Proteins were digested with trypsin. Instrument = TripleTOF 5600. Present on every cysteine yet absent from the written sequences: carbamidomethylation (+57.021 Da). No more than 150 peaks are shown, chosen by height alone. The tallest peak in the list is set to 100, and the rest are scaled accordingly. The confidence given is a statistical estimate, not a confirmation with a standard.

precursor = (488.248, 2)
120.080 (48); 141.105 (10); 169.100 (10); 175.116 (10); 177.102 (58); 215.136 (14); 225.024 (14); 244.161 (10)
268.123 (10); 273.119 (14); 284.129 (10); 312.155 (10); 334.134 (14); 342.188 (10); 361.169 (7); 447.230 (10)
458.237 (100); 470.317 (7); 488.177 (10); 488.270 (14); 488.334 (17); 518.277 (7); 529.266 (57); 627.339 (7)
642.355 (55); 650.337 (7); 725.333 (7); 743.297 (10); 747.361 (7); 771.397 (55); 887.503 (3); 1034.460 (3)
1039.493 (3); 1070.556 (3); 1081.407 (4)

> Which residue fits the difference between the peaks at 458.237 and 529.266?
For a gap of 71.029, the match is alanine (A), with residue mass 71.037.

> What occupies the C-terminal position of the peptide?
Arginine (R).

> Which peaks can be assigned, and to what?
- 175.116: y1+
- 458.237: y4+
- 529.266: y5+
- 642.355: y6+
- 771.397: y7+
- 334.134: b3+
- 447.230: b4+
- 273.119: y2-NH3+
- 177.102: a2+
- 120.080: imm F

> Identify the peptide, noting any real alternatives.
GFELAPADR (prob. 99%)

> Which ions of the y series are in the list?
y1, y4, y5, y6 and y7.

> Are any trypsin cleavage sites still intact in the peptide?
The peptide contains none.

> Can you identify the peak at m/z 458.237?
Peak m/z 458.237 -> y4+: the last 4 residues (PADR), charge 1+.